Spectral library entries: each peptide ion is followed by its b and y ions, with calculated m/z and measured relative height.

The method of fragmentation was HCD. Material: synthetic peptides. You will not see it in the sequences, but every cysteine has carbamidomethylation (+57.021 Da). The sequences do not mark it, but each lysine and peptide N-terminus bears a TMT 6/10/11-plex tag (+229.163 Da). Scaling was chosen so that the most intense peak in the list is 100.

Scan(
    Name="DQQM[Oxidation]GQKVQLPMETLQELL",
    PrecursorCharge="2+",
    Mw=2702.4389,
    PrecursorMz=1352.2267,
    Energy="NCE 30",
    peak_list=[(345.197,58.2,"b1"),(502.287,11.6,"y4"),(601.314,14.0,"b3"),(748.350,16.3,"b4"),(759.411,27.9,"b9^2"),(815.953,58.2,"b10^2"),(930.000,16.3,"b12^2"),(933.430,7.0,"b6"),(994.521,44.2,"b13^2"),(1045.045,41.9,"b14^2"),(1073.555,65.1,"y9"),(1101.587,46.5,"b15^2"),(1165.616,60.4,"b16^2"),(1186.639,9.3,"y10"),(1230.137,100.0,"b17^2"),(1286.679,88.4,"b18^2"),(1290.688,16.3,"b7"),(1389.756,20.9,"b8"),(1517.815,16.3,"b9"),(1630.899,44.2,"b10")]
)

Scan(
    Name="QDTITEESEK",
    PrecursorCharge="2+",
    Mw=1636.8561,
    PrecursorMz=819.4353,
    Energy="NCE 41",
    peak_list=[(358.229,27.0,"b1"),(376.276,58.0,"y1"),(473.256,100.0,"b2"),(505.318,11.0,"y2"),(574.303,55.0,"b3"),(592.350,43.0,"y3"),(687.387,27.0,"b4"),(721.393,24.0,"y4"),(788.435,10.0,"b5"),(850.436,21.0,"y5"),(917.478,31.0,"b6"),(951.483,41.0,"y6"),(1046.520,19.0,"b7"),(1064.567,10.0,"y7"),(1165.615,24.0,"y8"),(1280.642,8.0,"y9")]
)

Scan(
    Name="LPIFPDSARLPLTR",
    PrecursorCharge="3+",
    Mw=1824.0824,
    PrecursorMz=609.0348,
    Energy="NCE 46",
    peak_list=[(175.119,59.0,"y1"),(243.655,1.0,"y4^2"),(276.167,7.0,"y2"),(343.254,100.0,"b1"),(378.248,1.0,"y6^2"),(389.251,4.0,"y3"),(413.767,2.0,"y7^2"),(440.307,22.0,"b2"),(457.283,41.0,"y8^2"),(486.303,39.0,"y4"),(514.796,1.0,"y9^2"),(553.391,40.0,"b3"),(563.322,8.0,"y10^2"),(599.388,20.0,"y5"),(613.858,4.0,"b9^2"),(636.857,8.0,"y11^2"),(693.399,3.0,"y12^2"),(700.460,15.0,"b4"),(741.925,17.0,"y13^2"),(912.539,3.0,"b6"),(913.558,4.0,"y8"),(1070.608,1.0,"b8"),(1125.637,3.0,"y10")]
)

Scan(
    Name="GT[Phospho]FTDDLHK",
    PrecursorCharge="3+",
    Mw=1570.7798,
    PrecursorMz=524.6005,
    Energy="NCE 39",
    peak_list=[(257.171,87.0,"y2^2"),(287.192,7.0,"b1"),(313.713,16.0,"y3^2"),(371.226,9.0,"y4^2"),(376.276,100.0,"y1"),(428.740,3.0,"y5^2"),(468.206,5.0,"b2"),(513.335,53.0,"y2"),(626.419,5.0,"y3"),(741.446,2.0,"y4"),(856.473,2.0,"y5"),(946.376,10.0,"b6"),(957.520,2.0,"y6")]
)

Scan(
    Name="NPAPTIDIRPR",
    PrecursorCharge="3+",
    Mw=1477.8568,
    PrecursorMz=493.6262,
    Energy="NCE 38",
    peak_list=[(175.119,5.0,"y1"),(214.640,1.0,"y3^2"),(271.182,100.0,"y4^2"),(272.172,12.0,"y2"),(328.696,1.0,"y5^2"),(344.213,45.0,"b1"),(441.266,5.0,"b2"),(484.288,12.0,"y8^2"),(512.303,19.0,"b3"),(519.806,2.0,"y9^2"),(541.357,6.0,"y4"),(568.333,6.0,"y10^2"),(656.384,2.0,"y5"),(710.403,3.0,"b5"),(938.514,5.0,"b7"),(967.568,3.0,"y8")]
)

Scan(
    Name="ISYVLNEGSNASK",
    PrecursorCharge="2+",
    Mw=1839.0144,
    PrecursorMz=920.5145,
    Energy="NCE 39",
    peak_list=[(343.254,77.0,"b1"),(376.276,51.0,"y1"),(430.286,77.0,"b2"),(463.308,48.0,"y2"),(534.345,29.0,"y3"),(593.350,100.0,"b3"),(648.388,20.0,"y4"),(692.418,85.0,"b4"),(735.420,15.0,"y5"),(792.441,50.0,"y6"),(805.502,37.0,"b5"),(919.545,23.0,"b6"),(921.484,24.0,"y7"),(1035.527,36.0,"y8"),(1048.588,15.0,"b7"),(1105.609,6.0,"b8"),(1148.611,32.0,"y9"),(1192.641,5.0,"b9"),(1247.679,13.0,"y10"),(1306.684,7.0,"b10"),(1377.721,4.0,"b11"),(1410.743,7.0,"y11"),(1464.753,4.0,"b12"),(1497.775,13.0,"y12")]
)

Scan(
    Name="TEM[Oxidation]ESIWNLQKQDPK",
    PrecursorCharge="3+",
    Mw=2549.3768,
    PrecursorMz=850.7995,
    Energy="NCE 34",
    peak_list=[(331.218,4.3,"b1"),(376.276,5.4,"y1"),(460.260,6.5,"b2"),(473.328,100.0,"y2"),(537.340,3.3,"y5^2"),(588.355,3.3,"y3"),(601.369,5.4,"y6^2"),(657.911,3.3,"y7^2"),(714.932,2.2,"y8^2"),(716.414,3.3,"y4"),(736.339,1.1,"b4"),(807.972,3.3,"y9^2"),(864.514,1.1,"y10^2"),(917.992,1.1,"b11^2"),(936.455,2.2,"b6"),(972.551,1.1,"y12^2"),(1039.535,9.8,"b13^2"),(1073.672,1.1,"y5")]
)

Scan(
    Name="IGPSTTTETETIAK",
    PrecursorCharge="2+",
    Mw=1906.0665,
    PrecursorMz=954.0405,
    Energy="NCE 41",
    peak_list=[(343.254,100.0,"b1"),(376.276,92.0,"y1"),(400.276,59.0,"b2"),(447.313,87.0,"y2"),(497.328,3.0,"b3"),(560.397,24.0,"y3"),(584.361,17.0,"b4"),(661.445,28.0,"y4"),(685.408,13.0,"b5"),(786.456,12.0,"b6"),(790.487,10.0,"y5"),(887.504,8.0,"b7"),(891.535,15.0,"y6"),(1016.546,13.0,"b8"),(1020.577,6.0,"y7"),(1117.594,6.0,"b9"),(1121.625,6.0,"y8"),(1222.673,4.0,"y9"),(1246.636,8.0,"b10"),(1323.720,2.0,"y10"),(1347.684,4.0,"b11"),(1460.768,1.0,"b12"),(1564.827,1.0,"y13")]
)